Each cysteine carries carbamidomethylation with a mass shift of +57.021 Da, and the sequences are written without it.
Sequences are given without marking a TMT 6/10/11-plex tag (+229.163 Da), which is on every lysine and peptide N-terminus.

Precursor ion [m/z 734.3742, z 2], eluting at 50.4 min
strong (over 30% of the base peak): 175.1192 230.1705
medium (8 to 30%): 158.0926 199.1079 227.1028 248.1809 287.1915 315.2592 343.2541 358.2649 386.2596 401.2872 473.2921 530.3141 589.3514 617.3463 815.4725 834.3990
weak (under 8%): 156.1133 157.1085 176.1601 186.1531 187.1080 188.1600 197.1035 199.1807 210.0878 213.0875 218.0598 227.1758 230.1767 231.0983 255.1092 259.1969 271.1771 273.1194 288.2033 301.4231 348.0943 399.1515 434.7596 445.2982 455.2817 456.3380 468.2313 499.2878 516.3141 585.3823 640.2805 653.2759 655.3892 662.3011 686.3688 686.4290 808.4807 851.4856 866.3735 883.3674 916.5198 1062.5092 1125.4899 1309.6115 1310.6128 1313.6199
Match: IIETETMMDR
Probability correct: 99%
Explained intensity: 46%
Bonds covered: 7 of 9
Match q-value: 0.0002
Protein: Armadillo repeat-containing protein 8 (Armc8, Q9DBR3)
Protein's organism: Mus musculus
Observed mass: 1466.734 Da
Residues the ladder does not order: M7-D9
Marked peaks:
* 157.11 = y(1)-H2O
* 158.09 = y(1)-NH3
* 175.12 = y(1)
* 230.17 = cleaved tag
* 273.12 = y(2)-NH3
* 315.26 = a(1)
* 343.25 = b(1)
* 456.34 = b(2)
* 585.38 = b(3)
* 653.28 = y(5)
* 686.43 = b(4)
* 815.47 = b(5)
* 883.37 = y(7)
* 916.52 = b(6)
* 1125.49 = y(9)

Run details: Derived from Mus musculus. Conditions of this sample: run type: fraction series; material: hippocampus; time: 12 months of age; extract: RIPA-insoluble fraction (8 M urea, 2% SDS); tmt mix: wild type and N40K transgenic; fraction: 35. The sample was digested using trypsin. Acquired on Q Exactive HF with HCD.